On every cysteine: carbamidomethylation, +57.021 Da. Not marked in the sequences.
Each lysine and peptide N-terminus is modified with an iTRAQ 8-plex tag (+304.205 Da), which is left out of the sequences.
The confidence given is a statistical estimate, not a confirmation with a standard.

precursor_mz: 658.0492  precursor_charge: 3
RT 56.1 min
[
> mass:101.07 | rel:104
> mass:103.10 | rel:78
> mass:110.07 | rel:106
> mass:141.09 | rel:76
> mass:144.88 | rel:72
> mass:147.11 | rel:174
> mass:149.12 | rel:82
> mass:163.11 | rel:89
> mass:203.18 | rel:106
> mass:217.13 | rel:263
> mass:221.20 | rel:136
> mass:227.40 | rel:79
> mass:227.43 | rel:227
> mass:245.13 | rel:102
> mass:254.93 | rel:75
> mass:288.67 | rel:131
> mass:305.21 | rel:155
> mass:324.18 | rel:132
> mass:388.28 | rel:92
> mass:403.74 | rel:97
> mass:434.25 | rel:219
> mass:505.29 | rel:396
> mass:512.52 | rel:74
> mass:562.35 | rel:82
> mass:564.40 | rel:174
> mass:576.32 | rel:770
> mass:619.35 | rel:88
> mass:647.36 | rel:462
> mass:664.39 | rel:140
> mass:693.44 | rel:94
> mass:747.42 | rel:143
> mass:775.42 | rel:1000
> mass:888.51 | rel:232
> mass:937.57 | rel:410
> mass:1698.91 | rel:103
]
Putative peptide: EAAAQLFPFEKL
Conf.: 0.99
PTMs: only the fixed ones
Formula: C79[13C]14H146N20[15N]2O24
Monoisotopic mass: 1971.1291 Da
Precursor mass error: -1.7 ppm
Intensity explained: 61%
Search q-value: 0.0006
Neutral mass: 1971.126 Da
Stretches of unproven order: P8-F9, K11-L12
Fragment assignments: 775.42 = b5 | 576.32 = b3 | 647.36 = b4 | 937.57 = y5 | 505.29 = b2 | 888.51 = b6 | 434.25 = b1 | 564.40 = y2 | 305.21 = cleaved tag | 747.42 = a5 | 101.07 = immonium Q | 693.44 = y3

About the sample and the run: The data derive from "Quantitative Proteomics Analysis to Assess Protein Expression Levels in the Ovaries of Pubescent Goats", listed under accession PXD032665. The material is from Capra hircus. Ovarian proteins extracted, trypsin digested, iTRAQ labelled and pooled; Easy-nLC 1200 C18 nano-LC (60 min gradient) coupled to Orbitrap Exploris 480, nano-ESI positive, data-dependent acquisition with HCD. Conditions of this sample: strain: Anhui white goat; material: ovary; itraq mix: prepubertal and pubertal ovaries. Proteins were proteolysed with trypsin.